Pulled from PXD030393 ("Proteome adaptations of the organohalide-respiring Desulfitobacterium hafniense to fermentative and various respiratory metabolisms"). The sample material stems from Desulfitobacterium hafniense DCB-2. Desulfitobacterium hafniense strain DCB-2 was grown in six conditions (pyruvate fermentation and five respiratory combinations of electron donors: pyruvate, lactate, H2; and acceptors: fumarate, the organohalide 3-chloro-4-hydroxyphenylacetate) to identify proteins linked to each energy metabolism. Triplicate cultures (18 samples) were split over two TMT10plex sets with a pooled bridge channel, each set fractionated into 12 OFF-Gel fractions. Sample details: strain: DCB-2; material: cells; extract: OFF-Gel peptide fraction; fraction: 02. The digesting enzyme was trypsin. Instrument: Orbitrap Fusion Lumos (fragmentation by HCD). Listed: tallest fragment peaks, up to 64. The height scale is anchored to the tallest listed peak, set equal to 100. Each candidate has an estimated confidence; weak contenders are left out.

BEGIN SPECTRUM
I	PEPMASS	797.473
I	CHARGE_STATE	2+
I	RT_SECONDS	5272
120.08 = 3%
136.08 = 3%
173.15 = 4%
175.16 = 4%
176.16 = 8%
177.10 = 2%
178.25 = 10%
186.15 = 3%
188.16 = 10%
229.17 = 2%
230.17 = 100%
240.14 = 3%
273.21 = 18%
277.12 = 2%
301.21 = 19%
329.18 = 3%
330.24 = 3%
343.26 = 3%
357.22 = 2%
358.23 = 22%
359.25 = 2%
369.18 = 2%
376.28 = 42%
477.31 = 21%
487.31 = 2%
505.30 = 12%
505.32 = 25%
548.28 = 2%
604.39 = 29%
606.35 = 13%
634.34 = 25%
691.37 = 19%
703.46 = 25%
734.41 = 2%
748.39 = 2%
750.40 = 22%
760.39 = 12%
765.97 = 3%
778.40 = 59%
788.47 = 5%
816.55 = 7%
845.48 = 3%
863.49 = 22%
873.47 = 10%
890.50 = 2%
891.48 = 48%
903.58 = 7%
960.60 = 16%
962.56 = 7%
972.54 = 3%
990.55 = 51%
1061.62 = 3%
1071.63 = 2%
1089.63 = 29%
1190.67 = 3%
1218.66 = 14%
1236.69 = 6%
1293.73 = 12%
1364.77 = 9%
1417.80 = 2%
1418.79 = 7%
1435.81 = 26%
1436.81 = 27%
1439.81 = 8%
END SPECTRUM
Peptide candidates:
1. (tmt)-AGFEGSIVVEK(tmt) (very high)
Mods: a TMT 6/10/11-plex tag on the N-terminus and a TMT 6/10/11-plex tag on K11 | Formula: C67[13C]8H122N14[15N]2O21 | Explained intensity: 82% | Bond coverage: 10 of 10 | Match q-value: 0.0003 | From protein: Chaperonin GroEL (groEL, B8FNT7) | Location: 455-465 | Protein's organism: Desulfitobacterium hafniense | Measured neutral mass: 1592.931 Da | Peptide ends: one end was not made by the enzyme
Explained peaks: 376.28 y(1), 505.32 y(2), 604.39 y(3), 703.46 y(4), 816.55 y(5), 903.58 y(6), 960.60 y(7), 1293.73 y(10), 301.21 b(1), 358.23 b(2), 505.30 b(3), 634.34 b(4), 691.37 b(5), 778.40 b(6), 891.48 b(7), 990.55 b(8), 1089.63 b(9), 1218.66 b(10), 359.25 y(1)-NH3, 487.31 y(2)-H2O, 1071.63 y(8)-H2O, 760.39 b(6)-H2O, 873.47 b(7)-H2O, 972.54 b(8)-H2O, 273.21 a(1), 330.24 a(2), 477.31 a(3), 606.35 a(4), 750.40 a(6), 863.49 a(7), 962.56 a(8), 1061.62 a(9), 1190.67 a(10), 788.47 prec-H2O++, 277.12 int FE, 357.22 int GSIV, 120.08 imm(F), 230.17 intact tag